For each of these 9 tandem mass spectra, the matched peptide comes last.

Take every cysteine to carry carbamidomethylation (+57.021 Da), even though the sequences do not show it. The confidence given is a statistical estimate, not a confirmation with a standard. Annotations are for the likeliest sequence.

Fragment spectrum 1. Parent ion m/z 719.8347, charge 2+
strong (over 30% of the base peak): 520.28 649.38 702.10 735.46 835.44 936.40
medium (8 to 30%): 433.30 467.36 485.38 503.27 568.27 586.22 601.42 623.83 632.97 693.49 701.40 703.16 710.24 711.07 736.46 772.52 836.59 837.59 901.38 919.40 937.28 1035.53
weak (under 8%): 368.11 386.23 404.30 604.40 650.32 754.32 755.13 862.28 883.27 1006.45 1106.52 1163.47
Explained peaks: 433.30 -> y4, 520.28 -> y5, 649.38 -> y6, 835.44 -> y7, 936.40 -> y8, 1035.53 -> y9, 1106.52 -> y10, 1163.47 -> y11, 632.97 -> y12++, 404.30 -> b5, 503.27 -> b6, 604.40 -> b7, 919.40 -> b9, 1006.45 -> b10, 386.23 -> b5-H2O, 485.38 -> b6-H2O, 586.22 -> b7-H2O, 772.52 -> b8-H2O, 901.38 -> b9-H2O, 650.32 -> y6 13C, 836.59 -> y7 13C, 937.28 -> y8 13C
Peptide call: SSTGAVTWESGSNR - 0.99
Mods: none
Formula: C58H91N19O24
Calculated mass: 1437.6484 Da
Matched intensity: 58%
Protein: Glucoamylase (M408DRAFT_328496, A0A0C2WVD7)
Organism: Serendipita vermifera
Neutral mass: 1437.655 Da

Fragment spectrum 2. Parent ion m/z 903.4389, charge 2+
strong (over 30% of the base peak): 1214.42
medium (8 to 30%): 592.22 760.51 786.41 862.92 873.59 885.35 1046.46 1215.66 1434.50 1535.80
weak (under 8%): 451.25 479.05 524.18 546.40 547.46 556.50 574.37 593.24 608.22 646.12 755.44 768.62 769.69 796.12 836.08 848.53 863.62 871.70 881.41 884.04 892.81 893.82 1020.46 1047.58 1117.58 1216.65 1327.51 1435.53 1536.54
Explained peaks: 786.41 -> y7, 1046.46 -> y9, 1214.42 -> y11, 1327.51 -> y12, 479.05 -> b4, 592.22 -> b5, 760.51 -> b7, 1020.46 -> b9, 574.37 -> b5-H2O, 451.25 -> a4, 593.24 -> b5 13C, 1047.58 -> y9 13C
Peptide call: LSDYLPAPYPNEEAAR - 0.90
Mods: none
Formula: C81H120N20O27
Calculated mass: 1804.8632 Da
Matched intensity: 54%
Protein: quinol--cytochrome-c reductase (M408DRAFT_149096, A0A0C3BM65)
Organism: Serendipita vermifera
Neutral mass: 1804.863 Da

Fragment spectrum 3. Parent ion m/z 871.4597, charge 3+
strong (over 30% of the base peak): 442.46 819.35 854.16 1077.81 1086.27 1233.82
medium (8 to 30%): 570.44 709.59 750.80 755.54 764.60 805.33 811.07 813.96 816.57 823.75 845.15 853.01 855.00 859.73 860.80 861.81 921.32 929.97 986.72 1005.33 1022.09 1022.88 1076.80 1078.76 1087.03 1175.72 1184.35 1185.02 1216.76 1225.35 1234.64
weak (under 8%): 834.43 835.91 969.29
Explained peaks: 442.46 -> y4, 570.44 -> y5, 755.54 -> y7, 805.33 -> y16++, 986.72 -> b19++, 1022.09 -> b20++, 1086.27 -> b21++, 1184.35 -> b23++, 1233.82 -> b24++, 813.96 -> b16-H2O++
Peptide call: KMTEGQNTLSIAGANQNVNAQPVVK - 0.90
Mods: none
Formula: C109H186N34O38S
Calculated mass: 2611.3388 Da
Matched intensity: 39%
Protein: Heparinase II/III-like C-terminal domain-containing protein (M408DRAFT_325905, A0A0C2X923)
Organism: Serendipita vermifera
Neutral mass: 2611.357 Da

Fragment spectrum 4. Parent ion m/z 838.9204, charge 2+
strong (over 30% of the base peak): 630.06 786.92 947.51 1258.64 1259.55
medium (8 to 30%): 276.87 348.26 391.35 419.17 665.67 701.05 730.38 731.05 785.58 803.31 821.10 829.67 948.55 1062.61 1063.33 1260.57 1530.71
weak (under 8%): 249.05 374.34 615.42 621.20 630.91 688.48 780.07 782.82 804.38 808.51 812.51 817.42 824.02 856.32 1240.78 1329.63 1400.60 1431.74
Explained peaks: 374.34 -> y3, 688.48 -> y5, 803.31 -> y6, 947.51 -> y8, 1062.61 -> y9, 1258.64 -> y11, 630.06 -> y11++, 1329.63 -> y12, 665.67 -> y12++, 1400.60 -> y13, 701.05 -> y13++, 276.87 -> b2, 348.26 -> b3, 419.17 -> b4, 615.42 -> b6, 730.38 -> b7, 1431.74 -> b13, 1530.71 -> b14, 785.58 -> y6-H2O, 1240.78 -> y11-H2O, 856.32 -> b9-H2O, 249.05 -> a2, 391.35 -> a4, 829.67 -> prec-H2O++, 804.38 -> y6 13C, 948.55 -> y8 13C, 1259.55 -> y11 13C
Peptide call: LYAAPVDGSDWQQVK - 0.99
Mods: none
Formula: C76H113N19O24
Calculated mass: 1675.8206 Da
Matched intensity: 73%
Protein: Uncharacterized protein (M408DRAFT_202700, A0A0C3B333)
Organism: Serendipita vermifera
Neutral mass: 1675.826 Da

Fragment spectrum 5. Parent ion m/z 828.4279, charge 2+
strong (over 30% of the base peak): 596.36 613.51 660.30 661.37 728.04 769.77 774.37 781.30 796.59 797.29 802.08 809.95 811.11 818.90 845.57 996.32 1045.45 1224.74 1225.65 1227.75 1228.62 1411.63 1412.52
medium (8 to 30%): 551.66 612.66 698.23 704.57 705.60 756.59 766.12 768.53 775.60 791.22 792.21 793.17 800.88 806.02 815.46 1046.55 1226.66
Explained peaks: 660.30 -> y5, 774.37 -> y6, 845.57 -> y7, 1045.45 -> y9, 698.23 -> b6, 996.32 -> b9, 1046.55 -> y9 13C
Peptide call: [Gln->pyro-Glu]-QKELESIANPIM[Oxidation]QR - 0.90
Mods: cyclisation to pyroglutamate on the N-terminus and oxidation on M12
Formula: C70H118N20O24S
Calculated mass: 1654.8349 Da
Matched intensity: 16%
Protein: Transcriptional coregulator SSA1 (M408DRAFT_14736, A0A0C2X286)
Organism: Serendipita vermifera
Neutral mass: 1654.841 Da

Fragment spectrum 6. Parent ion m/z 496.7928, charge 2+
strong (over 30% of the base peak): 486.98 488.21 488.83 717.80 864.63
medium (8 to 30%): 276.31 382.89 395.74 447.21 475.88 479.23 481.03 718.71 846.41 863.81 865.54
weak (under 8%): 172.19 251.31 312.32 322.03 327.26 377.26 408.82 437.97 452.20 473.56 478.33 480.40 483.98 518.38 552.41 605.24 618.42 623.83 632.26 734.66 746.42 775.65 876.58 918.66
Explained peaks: 618.42 -> y6, 717.80 -> y7, 864.63 -> y8, 276.31 -> b2, 775.65 -> b7, 846.41 -> b8, 488.21 -> prec-H2O++, 718.71 -> y7 13C, 865.54 -> y8 13C
Peptide call: KFVETVAAK - 0.99
Mods: none
Formula: C46H77N11O13
Calculated mass: 991.5702 Da
Matched intensity: 51%
Protein: Fatty acid synthase subunit alpha (M408DRAFT_326101, A0A0C3BPJ7)
Organism: Serendipita vermifera
Neutral mass: 991.571 Da

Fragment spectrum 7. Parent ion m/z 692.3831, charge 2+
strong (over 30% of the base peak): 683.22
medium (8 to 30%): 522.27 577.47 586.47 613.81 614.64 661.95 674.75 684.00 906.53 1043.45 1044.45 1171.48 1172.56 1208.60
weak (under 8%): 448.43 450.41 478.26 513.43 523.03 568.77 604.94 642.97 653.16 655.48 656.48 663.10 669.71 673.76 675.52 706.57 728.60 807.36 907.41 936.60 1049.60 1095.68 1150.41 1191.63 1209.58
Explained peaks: 448.43 -> y4, 577.47 -> y5, 706.57 -> y6, 906.53 -> y8, 1043.45 -> y9, 522.27 -> y9++, 1171.48 -> y11, 586.47 -> y11++, 642.97 -> y12++, 478.26 -> b5, 807.36 -> b8, 936.60 -> b9, 1049.60 -> b10, 450.41 -> a5, 683.22 -> prec-H2O++, 907.41 -> y8 13C, 1044.45 -> y9 13C, 1172.56 -> y11 13C
Peptide call: VIGAHSIEELTSK - 0.99
Mods: none
Formula: C60H102N16O21
Calculated mass: 1382.7405 Da
Matched intensity: 61%
Protein: 6-phosphogluconate dehydrogenase, decarboxylating (M408DRAFT_92877, A0A0C2XZG4)
Organism: Serendipita vermifera
Neutral mass: 1382.752 Da

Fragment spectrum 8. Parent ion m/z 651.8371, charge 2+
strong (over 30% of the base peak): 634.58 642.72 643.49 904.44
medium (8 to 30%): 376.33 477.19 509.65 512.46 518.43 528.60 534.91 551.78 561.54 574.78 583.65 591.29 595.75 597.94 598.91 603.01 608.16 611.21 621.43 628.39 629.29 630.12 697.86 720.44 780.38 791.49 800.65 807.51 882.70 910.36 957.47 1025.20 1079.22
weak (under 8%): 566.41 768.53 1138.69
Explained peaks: 376.33 -> y3, 720.44 -> y6, 791.49 -> y7, 904.44 -> y8, 509.65 -> y9++, 512.46 -> b5, 566.41 -> b6-NH3, 642.72 -> prec-H2O++
Peptide call: GIDIIANETSNR - 0.99
Mods: none
Formula: C53H91N17O21
Calculated mass: 1301.6575 Da
Matched intensity: 29%
Protein: Heat shock protein 70 (M408DRAFT_106586, A0A0C2WU91)
Organism: Serendipita vermifera
Neutral mass: 1301.660 Da

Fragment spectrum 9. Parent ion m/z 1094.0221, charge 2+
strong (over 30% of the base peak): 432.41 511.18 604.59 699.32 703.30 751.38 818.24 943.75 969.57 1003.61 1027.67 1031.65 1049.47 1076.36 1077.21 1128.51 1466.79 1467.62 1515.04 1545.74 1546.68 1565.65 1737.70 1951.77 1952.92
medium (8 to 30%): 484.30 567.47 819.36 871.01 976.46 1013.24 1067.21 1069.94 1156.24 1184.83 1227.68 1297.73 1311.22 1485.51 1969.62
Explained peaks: 432.41 -> y4, 604.59 -> y6, 703.30 -> y7, 818.24 -> y8, 1031.65 -> y11, 1297.73 -> y13, 1545.74 -> y15, 943.75 -> y18++, 1027.67 -> b9, 1466.79 -> b14-H2O, 1467.62 -> b14-H2O 13C, 1546.68 -> y15 13C
Peptide call: EGDNILFTHEGGVDVGDVDAK - 0.99
Mods: none
Formula: C93H143N25O36
Calculated mass: 2186.0128 Da
Matched intensity: 34%
Protein: ATP-citrate synthase (M408DRAFT_13686, A0A0C3BPI3)
Organism: Serendipita vermifera
Neutral mass: 2186.030 Da

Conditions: The biological material was derived from Serendipita vermifera MAFF 305830. The study characterises how two endomycorrhizal Serendipitaceae fungi, Serendipita vermifera and Serendipita bescii, respond at the protein level to nitrogen or phosphorus starvation in vitro. Each fungus was grown in control, nitrogen-starved and phosphorus-starved conditions in biological triplicate, and the culture supernatant proteome was profiled, mostly with duplicate injections. Peptides were produced with trypsin as the protease. Fragments were measured at unit resolution, so match them within 0.5 m/z.